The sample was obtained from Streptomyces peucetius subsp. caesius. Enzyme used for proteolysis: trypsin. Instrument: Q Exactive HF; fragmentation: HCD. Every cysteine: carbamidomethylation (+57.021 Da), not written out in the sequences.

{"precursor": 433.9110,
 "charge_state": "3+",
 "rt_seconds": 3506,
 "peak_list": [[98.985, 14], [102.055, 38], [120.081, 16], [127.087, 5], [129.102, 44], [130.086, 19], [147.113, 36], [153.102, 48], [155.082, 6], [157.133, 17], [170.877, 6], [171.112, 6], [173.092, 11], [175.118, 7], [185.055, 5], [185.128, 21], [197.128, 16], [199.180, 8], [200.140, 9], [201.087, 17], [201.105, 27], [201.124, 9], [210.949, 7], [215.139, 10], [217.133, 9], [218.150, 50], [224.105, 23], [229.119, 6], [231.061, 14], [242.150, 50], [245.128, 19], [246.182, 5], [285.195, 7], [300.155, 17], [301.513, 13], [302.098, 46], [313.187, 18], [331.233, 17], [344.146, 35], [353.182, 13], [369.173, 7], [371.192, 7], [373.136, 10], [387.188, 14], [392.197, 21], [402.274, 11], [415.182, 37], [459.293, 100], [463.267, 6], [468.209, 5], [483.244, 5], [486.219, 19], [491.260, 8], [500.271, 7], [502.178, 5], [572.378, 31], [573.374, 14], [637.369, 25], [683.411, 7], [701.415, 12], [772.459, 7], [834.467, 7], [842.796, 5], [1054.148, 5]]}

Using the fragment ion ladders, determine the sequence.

A precursor at m/z 433.9110 with charge 3+ means a neutral mass of 1298.711 Da.

y series, C-terminal end first, starting from the mass of water plus a proton (19.018):
y1 147.113: +128.095 = K
y2 218.150: +71.037 = A
y3 331.233: +113.083 = L/I
y4 402.274: +71.041 = A
y5 459.293: +57.019 = G
y6 572.378: +113.085 = L/I
y7 701.415: +129.037 = E
y8 772.459: +71.044 = A
The whole peptide (MH+) lies 527.26 above the last y ion, matching an unassigned stretch

The b series is read from the N-terminus and starts from a proton (1.007):
b2 229.119: +228.112 = possibly D + L/I, or E + V, or M + P
b3 344.146: +115.027 = D
b4 415.182: +71.036 = A

Given the precursor mass, the b ion at 415.182 and the y ion at 772.459 break bonds that are 113.08 apart: L/I

Result: [gap 228.112]DALAELGALAK, incomplete where a mass is shown. I and L are not distinguished.

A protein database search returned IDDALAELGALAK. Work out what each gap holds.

- ID: calculated 228.111, observed 228.112
Whole peptide: calculated 1298.708 Da, measured 1298.711.

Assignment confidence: 0.99
Ions assigned: 459.293 [y5]; 218.150 [y2]; 242.150 [internal-LGA]; 302.098 [internal-DDA]; 129.102 [y1-H2O]; 102.055 [immonium E]; 415.182 [b4]; 147.113 [y1]; 344.146 [b3]; 572.378 [y6]; 130.086 [y1-NH3]; 313.187 [internal-GALA]; 331.233 [y3]; 300.155 [internal-DAL]; 387.188 [a4]; 701.415 [y7]; 402.274 [y4]; 200.140 [y2-H2O]; 201.124 [a2]; 772.459 [y8]; 683.411 [y7-H2O]; 371.192 [internal-DALA]; 229.119 [b2]